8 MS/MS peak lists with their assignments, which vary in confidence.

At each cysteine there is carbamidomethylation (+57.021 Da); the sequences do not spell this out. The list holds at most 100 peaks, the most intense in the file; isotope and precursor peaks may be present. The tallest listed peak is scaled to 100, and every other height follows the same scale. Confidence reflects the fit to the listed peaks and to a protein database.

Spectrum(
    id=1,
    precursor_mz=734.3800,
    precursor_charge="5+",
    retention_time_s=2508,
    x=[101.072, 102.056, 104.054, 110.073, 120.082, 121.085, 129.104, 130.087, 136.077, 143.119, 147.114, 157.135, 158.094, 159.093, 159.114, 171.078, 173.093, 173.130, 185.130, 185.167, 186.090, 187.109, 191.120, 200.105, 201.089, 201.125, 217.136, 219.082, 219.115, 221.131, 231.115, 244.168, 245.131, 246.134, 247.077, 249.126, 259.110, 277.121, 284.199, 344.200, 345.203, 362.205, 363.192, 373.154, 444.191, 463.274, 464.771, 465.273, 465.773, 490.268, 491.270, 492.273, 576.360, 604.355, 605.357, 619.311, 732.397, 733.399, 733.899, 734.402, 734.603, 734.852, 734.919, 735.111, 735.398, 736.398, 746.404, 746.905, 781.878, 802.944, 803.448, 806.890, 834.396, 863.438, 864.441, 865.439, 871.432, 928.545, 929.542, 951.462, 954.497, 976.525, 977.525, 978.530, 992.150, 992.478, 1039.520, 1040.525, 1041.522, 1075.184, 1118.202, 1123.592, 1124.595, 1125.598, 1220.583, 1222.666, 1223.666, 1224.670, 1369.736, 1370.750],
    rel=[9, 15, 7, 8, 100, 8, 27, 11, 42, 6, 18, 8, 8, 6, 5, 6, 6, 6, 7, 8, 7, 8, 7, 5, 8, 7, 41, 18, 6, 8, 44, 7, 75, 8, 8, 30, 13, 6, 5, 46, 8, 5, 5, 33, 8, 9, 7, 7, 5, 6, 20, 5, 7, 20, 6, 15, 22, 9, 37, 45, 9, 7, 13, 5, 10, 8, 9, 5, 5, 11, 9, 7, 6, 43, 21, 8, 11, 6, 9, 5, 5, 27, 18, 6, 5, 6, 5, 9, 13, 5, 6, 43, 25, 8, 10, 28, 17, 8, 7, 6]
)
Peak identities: 101.072 -> a2, 102.056 -> immonium E, 104.054 -> immonium M, 120.082 -> immonium F, 121.085 -> immonium F+i, 129.104 -> y1-18, 130.087 -> y1-17, 147.114 -> y1, 173.093 -> y3-17^2, 344.200 -> y3-18, 345.203 -> y3-18+i, 362.205 -> y3, 490.268 -> y4, 491.270 -> internal PFVF, 492.273 -> internal PFVF+i, 604.355 -> internal PFVFL, 605.357 -> internal PFVFL+i, 619.311 -> y5, 732.397 -> y6, 733.399 -> y6+i, 735.398 -> internal PFVFLM, 736.398 -> internal PFVFLM+i, 863.438 -> y7, 864.441 -> y7+i, 865.439 -> y7+2i, 976.525 -> y8, 977.525 -> y8+i, 978.530 -> y8+2i, 1123.592 -> y9, 1124.595 -> y9+i, 1125.598 -> y9+2i, 1222.666 -> y10, 1223.666 -> y10+i, 1224.670 -> y10+2i, 1369.736 -> y11, 1370.750 -> y11+i
Assignment: GAMFLEAIPMSIPPEVKFN(deam)KPFVFLMIEQNTK [low, 50%]; or GAMFLEAIPMSIPPEVKFNKPFVFLMIEQNTK picked at isotope +1 [low, 40%]
A deamidated peptide is hard to tell from a heavier isotope of the unmodified one.

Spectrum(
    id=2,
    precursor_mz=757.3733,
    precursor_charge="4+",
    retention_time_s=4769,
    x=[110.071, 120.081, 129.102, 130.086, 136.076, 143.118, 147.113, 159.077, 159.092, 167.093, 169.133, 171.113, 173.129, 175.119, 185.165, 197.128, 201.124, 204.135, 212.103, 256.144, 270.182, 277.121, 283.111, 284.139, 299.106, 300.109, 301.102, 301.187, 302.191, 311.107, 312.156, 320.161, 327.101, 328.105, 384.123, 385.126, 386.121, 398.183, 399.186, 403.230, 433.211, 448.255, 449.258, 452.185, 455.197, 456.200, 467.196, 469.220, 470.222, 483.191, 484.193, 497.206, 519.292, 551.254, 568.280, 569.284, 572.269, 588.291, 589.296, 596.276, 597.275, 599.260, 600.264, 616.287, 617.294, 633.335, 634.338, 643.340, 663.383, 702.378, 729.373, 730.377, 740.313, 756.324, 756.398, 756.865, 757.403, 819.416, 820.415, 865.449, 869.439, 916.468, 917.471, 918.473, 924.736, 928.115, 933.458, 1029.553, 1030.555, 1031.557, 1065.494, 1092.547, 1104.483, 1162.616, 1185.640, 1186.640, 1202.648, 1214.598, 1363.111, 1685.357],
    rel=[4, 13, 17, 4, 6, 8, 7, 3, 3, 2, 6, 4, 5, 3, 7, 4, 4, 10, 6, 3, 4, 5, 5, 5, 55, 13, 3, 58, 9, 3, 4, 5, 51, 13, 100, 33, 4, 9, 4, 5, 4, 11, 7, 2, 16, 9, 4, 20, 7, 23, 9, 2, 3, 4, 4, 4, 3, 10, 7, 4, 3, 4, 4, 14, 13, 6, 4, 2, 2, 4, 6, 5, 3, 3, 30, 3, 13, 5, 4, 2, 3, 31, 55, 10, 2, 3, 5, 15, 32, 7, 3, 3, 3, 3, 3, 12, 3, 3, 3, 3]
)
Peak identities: 120.081 -> immonium F, 129.102 -> y1-18, 130.086 -> y1-17, 136.076 -> immonium Y, 147.113 -> y1, 159.092 -> immonium W, 204.135 -> y2, 270.182 -> internal GVL, 301.187 -> y3, 302.191 -> y3+i, 320.161 -> internal YGV, 398.183 -> internal PWN, 399.186 -> internal PWN+i, 448.255 -> y4, 449.258 -> y4+i, 469.220 -> internal PWNA, 470.222 -> internal PWNA+i, 519.292 -> y5, 616.287 -> internal PWNAF, 633.335 -> y6, 634.338 -> y6+i, 819.416 -> y7, 820.415 -> y7+i, 916.468 -> y8, 1029.553 -> y9, 1185.640 -> y11
Assignment: (ac)-SKTSASIGSLCADARMYGVLPWNAFPGK [fairly high, 90%]

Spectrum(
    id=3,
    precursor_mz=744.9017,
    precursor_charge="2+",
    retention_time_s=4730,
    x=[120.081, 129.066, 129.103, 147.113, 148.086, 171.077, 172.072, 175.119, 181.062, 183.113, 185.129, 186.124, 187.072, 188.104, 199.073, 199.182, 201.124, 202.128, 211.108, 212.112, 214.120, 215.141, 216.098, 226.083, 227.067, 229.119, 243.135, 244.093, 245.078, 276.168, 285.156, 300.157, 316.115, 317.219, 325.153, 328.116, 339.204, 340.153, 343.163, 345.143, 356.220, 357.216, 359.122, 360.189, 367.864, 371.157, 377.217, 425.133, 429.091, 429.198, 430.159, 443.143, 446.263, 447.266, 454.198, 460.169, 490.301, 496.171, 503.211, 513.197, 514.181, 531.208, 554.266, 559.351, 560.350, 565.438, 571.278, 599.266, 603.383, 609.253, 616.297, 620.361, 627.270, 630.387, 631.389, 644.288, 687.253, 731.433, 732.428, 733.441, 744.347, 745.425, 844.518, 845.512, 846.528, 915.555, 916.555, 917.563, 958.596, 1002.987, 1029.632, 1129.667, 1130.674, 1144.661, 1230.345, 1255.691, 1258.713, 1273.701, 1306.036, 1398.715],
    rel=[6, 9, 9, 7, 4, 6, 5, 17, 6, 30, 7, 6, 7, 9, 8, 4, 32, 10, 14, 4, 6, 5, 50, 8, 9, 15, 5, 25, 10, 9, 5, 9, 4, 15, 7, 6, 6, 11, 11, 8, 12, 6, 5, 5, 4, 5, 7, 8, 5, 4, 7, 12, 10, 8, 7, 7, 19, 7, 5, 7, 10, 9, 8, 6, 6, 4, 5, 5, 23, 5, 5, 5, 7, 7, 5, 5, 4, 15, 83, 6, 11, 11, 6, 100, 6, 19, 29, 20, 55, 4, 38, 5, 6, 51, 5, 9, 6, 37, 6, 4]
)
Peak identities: 175.119 -> y1, 185.129 -> internal AL, 187.072 -> internal DA, 188.104 -> a2, 199.073 -> b2-17, 215.141 -> internal LT, 216.098 -> b2, 226.083 -> internal NE-18, 227.067 -> internal ED-18, 243.135 -> internal IE, 244.093 -> internal NE, 245.078 -> internal ED, 276.168 -> y2, 300.157 -> internal DAL, 316.115 -> internal EDA, 328.116 -> b3-17, 345.143 -> b3, 356.220 -> internal LIE, 359.122 -> internal NED, 360.189 -> y3-17, 377.217 -> y3, 429.198 -> internal EDAL, 430.159 -> internal NEDA, 443.143 -> b4-17, 460.169 -> b4, 490.301 -> y4, 503.211 -> a5, 513.197 -> b5-18, 514.181 -> b5-17, 531.208 -> b5, 603.383 -> y5, 616.297 -> a6, 627.270 -> b6-17, 644.288 -> b6, 732.428 -> y6, 845.512 -> y7, 958.596 -> y8, 1029.632 -> y9, 1144.661 -> y10, 1255.691 -> y11-18, 1273.701 -> y11
Assignment: TNEDALIEILTTR [high, 99%]

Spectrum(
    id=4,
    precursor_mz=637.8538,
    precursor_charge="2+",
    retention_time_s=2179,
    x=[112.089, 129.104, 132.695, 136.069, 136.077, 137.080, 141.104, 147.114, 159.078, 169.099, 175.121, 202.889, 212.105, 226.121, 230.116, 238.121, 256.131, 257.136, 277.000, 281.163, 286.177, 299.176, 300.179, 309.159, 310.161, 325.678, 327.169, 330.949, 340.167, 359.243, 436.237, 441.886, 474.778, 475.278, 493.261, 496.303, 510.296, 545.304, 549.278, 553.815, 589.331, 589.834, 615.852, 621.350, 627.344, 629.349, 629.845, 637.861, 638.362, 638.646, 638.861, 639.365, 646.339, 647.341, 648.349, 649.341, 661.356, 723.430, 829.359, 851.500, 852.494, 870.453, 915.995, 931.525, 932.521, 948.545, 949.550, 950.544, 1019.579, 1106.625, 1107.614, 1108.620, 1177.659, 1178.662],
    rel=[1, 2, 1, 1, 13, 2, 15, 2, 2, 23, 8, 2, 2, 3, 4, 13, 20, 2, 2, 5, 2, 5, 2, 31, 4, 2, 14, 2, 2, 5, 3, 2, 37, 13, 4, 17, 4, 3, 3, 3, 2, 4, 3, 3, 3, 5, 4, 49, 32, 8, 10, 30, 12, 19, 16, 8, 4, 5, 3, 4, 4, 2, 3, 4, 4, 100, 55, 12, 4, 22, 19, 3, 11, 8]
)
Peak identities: 112.089 -> immonium R-17, 141.104 -> a2, 159.078 -> internal AS, 169.099 -> b2, 175.121 -> y1, 212.105 -> internal ASA-18, 226.121 -> internal PQ, 230.116 -> internal ASA, 238.121 -> b3-18, 256.131 -> b3, 257.136 -> b3+i, 299.176 -> a4, 309.159 -> b4-18, 310.161 -> b4-18+i, 327.169 -> b4, 340.167 -> internal PQN, 359.243 -> y3, 436.237 -> internal NLHA, 474.778 -> y8^2, 475.278 -> y8^2+i, 496.303 -> y4, 510.296 -> y9^2, 545.304 -> y10-17^2, 553.815 -> y10^2, 589.331 -> y11^2, 629.349 -> precursor-17^2, 629.845 -> precursor-17^2+i, 637.861 -> precursor^2, 638.362 -> precursor^2+i, 638.861 -> precursor^2+2i, 723.430 -> y6, 851.500 -> y7, 931.525 -> y8-17, 932.521 -> y8-17+i, 948.545 -> y8, 949.550 -> y8+i, 1019.579 -> y9, 1106.625 -> y10, 1177.659 -> y11, 1178.662 -> y11+i
Assignment: PASAPQNLHAIR [high, 99%]

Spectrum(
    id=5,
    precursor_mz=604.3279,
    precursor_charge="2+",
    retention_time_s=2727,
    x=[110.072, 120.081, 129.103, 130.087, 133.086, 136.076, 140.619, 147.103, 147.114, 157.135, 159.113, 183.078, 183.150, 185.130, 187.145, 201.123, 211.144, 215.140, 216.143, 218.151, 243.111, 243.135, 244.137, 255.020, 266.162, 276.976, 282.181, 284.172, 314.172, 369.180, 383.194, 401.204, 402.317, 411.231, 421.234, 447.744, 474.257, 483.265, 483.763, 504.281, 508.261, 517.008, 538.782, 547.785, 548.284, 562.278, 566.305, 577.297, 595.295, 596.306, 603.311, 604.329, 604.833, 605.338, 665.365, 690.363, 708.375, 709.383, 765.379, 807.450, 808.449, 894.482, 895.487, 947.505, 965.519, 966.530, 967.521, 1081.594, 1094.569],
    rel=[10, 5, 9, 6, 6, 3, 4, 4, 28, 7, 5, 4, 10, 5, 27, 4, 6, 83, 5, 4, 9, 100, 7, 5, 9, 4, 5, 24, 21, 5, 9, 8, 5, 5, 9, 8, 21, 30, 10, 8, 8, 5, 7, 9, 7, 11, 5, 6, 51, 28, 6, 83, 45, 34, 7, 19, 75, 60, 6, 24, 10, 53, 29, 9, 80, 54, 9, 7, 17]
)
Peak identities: 110.072 -> immonium H, 129.103 -> y1-18, 130.087 -> y1-17, 147.114 -> y1, 201.123 -> internal LS, 215.140 -> a2, 216.143 -> a2+i, 243.135 -> b2, 244.137 -> b2+i, 266.162 -> y2-18, 284.172 -> y2, 314.172 -> b3, 383.194 -> b4-18, 401.204 -> b4, 421.234 -> y3, 447.744 -> y8^2, 474.257 -> y9-18^2, 483.265 -> y9^2, 483.763 -> y9^2+i, 508.261 -> y4, 538.782 -> y10-18^2, 547.785 -> y10^2, 548.284 -> y10^2+i, 595.295 -> y5, 604.329 -> precursor^2, 604.833 -> precursor^2+i, 605.338 -> precursor^2+2i, 690.363 -> y6-18, 708.375 -> y6, 709.383 -> y6+i, 807.450 -> y7, 808.449 -> y7+i, 894.482 -> y8, 895.487 -> y8+i, 947.505 -> y9-18, 965.519 -> y9, 966.530 -> y9+i, 1094.569 -> y10
Assignment: LEASVLSSHHK [high, 99%]

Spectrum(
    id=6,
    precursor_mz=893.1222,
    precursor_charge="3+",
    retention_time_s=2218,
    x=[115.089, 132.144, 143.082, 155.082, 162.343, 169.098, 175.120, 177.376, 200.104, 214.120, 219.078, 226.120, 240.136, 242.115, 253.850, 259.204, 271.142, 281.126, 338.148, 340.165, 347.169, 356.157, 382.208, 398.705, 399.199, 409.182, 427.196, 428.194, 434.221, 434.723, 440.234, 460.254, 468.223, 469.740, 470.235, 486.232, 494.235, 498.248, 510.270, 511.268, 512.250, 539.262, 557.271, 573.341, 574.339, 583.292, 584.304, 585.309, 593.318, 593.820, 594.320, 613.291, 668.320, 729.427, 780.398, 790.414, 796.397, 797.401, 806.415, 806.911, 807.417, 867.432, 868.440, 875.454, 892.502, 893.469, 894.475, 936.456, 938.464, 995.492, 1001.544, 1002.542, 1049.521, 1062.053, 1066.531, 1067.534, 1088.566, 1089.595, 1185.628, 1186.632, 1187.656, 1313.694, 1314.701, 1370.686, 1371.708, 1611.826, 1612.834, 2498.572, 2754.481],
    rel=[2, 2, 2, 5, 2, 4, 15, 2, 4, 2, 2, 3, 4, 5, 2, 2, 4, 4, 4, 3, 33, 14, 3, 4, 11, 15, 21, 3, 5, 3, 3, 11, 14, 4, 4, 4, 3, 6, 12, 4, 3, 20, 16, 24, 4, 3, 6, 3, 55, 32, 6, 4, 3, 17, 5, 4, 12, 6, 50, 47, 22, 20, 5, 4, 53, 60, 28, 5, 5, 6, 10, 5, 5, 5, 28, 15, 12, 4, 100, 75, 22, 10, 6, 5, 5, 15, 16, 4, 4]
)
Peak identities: 143.082 -> internal AA, 155.082 -> internal PG, 169.098 -> internal AP, 175.120 -> y1, 200.104 -> b3, 214.120 -> internal AAA, 226.120 -> internal GAP, 240.136 -> internal AAP, 242.115 -> internal PGS, 271.142 -> b4, 347.169 -> y3, 356.157 -> internal PGSGG, 382.208 -> internal PAAAA, 427.196 -> internal PGSGGA, 460.254 -> y4, 468.223 -> b7-18, 486.232 -> b7, 539.262 -> b8-18, 557.271 -> b8, 573.341 -> y5, 574.339 -> y5+i, 584.304 -> y12-18^2, 593.318 -> y12^2, 593.820 -> y12^2+i, 594.320 -> y12^2+2i, 729.427 -> y7, 796.397 -> b11, 797.401 -> b11+i, 806.415 -> y18^2, 806.911 -> y18^2+i, 807.417 -> y18^2+2i, 867.432 -> b12, 868.440 -> b12+i, 938.464 -> b13, 995.492 -> b14, 1001.544 -> y10, 1002.542 -> y10+i, 1066.531 -> b15, 1067.534 -> b15+i, 1088.566 -> y11, 1185.628 -> y12, 1186.632 -> y12+i, 1313.694 -> y14, 1314.701 -> y14+i, 1611.826 -> y18, 1612.834 -> y18+i
Assignment: AGAAGSAAPAAAAGAPGSGGAPSGSQGVLIGDR [high, 98%]

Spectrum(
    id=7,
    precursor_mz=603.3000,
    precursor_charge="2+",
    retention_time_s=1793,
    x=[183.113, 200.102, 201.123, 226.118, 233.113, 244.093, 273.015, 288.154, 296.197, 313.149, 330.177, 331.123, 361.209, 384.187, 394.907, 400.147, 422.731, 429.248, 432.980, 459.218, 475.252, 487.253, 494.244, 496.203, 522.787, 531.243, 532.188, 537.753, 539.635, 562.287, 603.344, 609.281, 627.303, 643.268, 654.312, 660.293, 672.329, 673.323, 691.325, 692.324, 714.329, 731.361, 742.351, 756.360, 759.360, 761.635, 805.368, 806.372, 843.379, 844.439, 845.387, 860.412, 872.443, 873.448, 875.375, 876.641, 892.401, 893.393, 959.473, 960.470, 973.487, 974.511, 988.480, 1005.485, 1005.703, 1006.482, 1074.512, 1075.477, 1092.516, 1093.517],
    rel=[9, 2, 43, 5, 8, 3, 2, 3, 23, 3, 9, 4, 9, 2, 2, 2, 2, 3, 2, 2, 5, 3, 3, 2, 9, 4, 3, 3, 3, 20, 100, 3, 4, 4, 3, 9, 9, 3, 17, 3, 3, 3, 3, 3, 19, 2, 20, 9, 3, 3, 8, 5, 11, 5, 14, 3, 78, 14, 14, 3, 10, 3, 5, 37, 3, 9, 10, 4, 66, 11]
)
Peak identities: 183.113 -> b2-18, 201.123 -> b2, 233.113 -> y2, 244.093 -> internal NE, 288.154 -> internal SLS, 296.197 -> b3-18, 330.177 -> internal SNK, 331.123 -> internal SNE, 361.209 -> y3, 429.248 -> internal SNKV, 459.218 -> internal ESNK, 475.252 -> y4, 487.253 -> b9^2, 494.244 -> y9-18^2, 537.753 -> y10-18^2, 562.287 -> y5, 627.303 -> b6-17, 673.323 -> y6-18, 691.325 -> y6, 692.324 -> y6+i, 714.329 -> b7-17, 731.361 -> b7, 805.368 -> y7, 806.372 -> y7+i, 875.375 -> y8-17, 892.401 -> y8, 973.487 -> b9, 1005.485 -> y9, 1006.482 -> y9+i, 1074.512 -> y10-18, 1092.516 -> y10, 1093.517 -> y10+i
Assignment: ISLSNESNKVN(deam) [fairly high, 90%]

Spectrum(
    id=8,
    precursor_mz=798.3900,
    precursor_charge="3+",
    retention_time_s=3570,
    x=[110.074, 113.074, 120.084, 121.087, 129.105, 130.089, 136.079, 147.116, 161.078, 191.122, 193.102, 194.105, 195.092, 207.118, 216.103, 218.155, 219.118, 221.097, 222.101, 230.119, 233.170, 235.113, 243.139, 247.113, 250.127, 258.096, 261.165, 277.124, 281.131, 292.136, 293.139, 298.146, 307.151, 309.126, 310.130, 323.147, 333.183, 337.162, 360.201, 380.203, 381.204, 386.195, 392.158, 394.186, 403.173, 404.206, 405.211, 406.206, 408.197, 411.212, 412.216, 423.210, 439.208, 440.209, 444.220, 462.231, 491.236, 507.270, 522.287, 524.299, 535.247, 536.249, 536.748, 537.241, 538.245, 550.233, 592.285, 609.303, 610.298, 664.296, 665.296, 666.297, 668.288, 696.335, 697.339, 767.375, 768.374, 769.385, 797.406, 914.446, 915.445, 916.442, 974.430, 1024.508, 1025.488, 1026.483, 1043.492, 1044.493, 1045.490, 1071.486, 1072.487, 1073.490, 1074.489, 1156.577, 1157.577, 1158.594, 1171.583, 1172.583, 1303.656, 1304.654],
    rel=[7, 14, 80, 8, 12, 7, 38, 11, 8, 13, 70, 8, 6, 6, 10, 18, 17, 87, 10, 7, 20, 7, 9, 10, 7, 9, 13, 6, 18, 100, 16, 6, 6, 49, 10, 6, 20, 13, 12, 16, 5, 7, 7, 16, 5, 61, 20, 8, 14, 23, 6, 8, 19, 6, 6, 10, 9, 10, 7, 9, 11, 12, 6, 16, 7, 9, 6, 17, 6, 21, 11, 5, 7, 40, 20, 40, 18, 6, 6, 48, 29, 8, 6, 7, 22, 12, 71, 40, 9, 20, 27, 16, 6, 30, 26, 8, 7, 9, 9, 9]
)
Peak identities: 120.084 -> immonium F, 121.087 -> immonium F+i, 333.183 -> y3, 610.298 -> b11-18^2
Assignment: (ac)-NQNGKSKGYAFIEFASFEDAK [low, 45%]; or NQNGKSKGYAFIEFASFEDAK(ac) [very low, 15%]; or another sequence or form [low, 40%]
The site of the modification is ambiguous.

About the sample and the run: In terms of species, the sample is from Homo sapiens. Precursor fragmentation: HCD.